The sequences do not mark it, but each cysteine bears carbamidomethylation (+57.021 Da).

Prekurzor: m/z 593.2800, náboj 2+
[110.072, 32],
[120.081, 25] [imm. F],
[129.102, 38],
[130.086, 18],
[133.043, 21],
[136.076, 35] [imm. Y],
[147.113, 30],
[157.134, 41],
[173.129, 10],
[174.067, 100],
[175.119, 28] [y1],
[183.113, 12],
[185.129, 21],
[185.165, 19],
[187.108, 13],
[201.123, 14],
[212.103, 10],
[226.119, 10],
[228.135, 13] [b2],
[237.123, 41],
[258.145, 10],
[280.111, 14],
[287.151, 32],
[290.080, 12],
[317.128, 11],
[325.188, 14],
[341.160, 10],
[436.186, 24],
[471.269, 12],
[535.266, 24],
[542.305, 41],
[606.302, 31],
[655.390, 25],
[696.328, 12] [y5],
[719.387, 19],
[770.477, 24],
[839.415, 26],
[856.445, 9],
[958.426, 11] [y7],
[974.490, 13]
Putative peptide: LNFDQYTER [90%]
Mods: none | Formula: C52H76N14O18 | Mass error: -0.6 ppm | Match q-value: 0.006 | Stretches of unproven order: L1-N2, F3-D4, Q5-E8

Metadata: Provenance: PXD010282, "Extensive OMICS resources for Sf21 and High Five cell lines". The study covers Spodoptera frugiperda and Trichoplusia ni. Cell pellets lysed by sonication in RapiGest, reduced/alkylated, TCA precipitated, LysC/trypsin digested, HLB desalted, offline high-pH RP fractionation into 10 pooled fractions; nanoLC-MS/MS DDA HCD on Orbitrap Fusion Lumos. The sample: strain: Sf21; material: cells; extract: tryptic peptides, high pH reversed-phase prefractionated; method: MaxQuant Andromeda peak list, HCD FTMS. The protease here was trypsin. Fragment m/z values are singly charged equivalents where a charge could be assigned, and as recorded otherwise.